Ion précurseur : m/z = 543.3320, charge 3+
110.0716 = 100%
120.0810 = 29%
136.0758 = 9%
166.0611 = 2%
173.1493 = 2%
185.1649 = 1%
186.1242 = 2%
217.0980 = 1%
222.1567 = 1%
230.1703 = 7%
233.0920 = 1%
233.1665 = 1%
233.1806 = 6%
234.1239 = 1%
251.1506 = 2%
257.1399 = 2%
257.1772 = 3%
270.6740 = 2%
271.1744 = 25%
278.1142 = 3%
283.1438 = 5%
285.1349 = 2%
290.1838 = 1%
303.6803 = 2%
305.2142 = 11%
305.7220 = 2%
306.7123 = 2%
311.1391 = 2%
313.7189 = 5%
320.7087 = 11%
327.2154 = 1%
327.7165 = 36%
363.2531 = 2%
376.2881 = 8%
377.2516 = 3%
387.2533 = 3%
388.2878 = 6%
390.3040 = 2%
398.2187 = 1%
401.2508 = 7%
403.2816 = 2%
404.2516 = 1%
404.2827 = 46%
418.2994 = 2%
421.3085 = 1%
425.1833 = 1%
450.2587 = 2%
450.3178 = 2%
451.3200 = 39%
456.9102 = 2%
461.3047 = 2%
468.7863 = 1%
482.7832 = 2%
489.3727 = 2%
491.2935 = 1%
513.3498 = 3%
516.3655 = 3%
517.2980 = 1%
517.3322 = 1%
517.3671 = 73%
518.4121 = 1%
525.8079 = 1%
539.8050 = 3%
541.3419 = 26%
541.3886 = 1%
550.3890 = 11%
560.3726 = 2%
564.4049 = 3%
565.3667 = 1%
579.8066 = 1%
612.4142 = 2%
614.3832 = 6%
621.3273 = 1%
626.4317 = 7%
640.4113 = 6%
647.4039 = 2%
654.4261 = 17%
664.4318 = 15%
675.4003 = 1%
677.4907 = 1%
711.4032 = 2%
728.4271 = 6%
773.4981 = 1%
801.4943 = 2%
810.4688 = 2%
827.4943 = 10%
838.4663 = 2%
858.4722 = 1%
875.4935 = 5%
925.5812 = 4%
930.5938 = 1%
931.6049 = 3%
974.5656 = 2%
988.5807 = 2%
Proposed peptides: {"[+304.2071]-VLHFYNVK[+304.2071]": 0.99}
Mods: a TMTpro tag on the N-terminus and a TMTpro tag on K8 | Formula: C66[13C]14H124N14[15N]4O17 | Mass error: -0.1 ppm | Intensity explained: 69% | Bonds covered: 7 of 7 | Protein: Protein transport protein Sec24C (SEC24C, P53992) | Species: Homo sapiens | Observed mass: 1626.974 Da | Stretches of unproven order: none
Fragment annotation:
| m/z | ion |
|---|---|
| 451.3200 | y1 |
| 550.3890 | y2 |
| 664.4318 | y3 |
| 827.4943 | y4 |
| 974.5656 | y5 |
| 404.2827 | b1 |
| 517.3671 | b2 |
| 654.4261 | b3 |
| 327.7165 | b3^2+ |
| 801.4943 | b4 |
| 401.2508 | b4^2+ |
| 482.7832 | b5^2+ |
| 539.8050 | b6^2+ |
| 647.4039 | y3-17 |
| 810.4688 | y4-17 |
| 376.2881 | a1 |
| 489.3727 | a2 |
| 626.4317 | a3 |
| 773.4981 | a4 |
| 251.1506 | LH internal |
| 257.1399 | HF-28 internal |
| 278.1142 | YN internal |
| 283.1438 | FY-28 internal |
| 285.1349 | HF internal |
| 311.1391 | FY internal |
| 398.2187 | LHF internal |
| 425.1833 | FYN internal |
| 110.0716 | imm(H) |
| 120.0810 | imm(F) |
| 136.0758 | imm(Y) |
| 305.2142 | whole tag |

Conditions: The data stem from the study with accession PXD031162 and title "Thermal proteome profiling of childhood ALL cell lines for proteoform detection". Organism of origin: Homo sapiens. Conditions of this sample: material: cells; health: childhood B cell precursor acute lymphoblastic leukemia; extract: soluble protein after heat treatment; fraction: 56. The protease used was trypsin. Acquisition details: instrument Q Exactive HF, fragmentation HCD.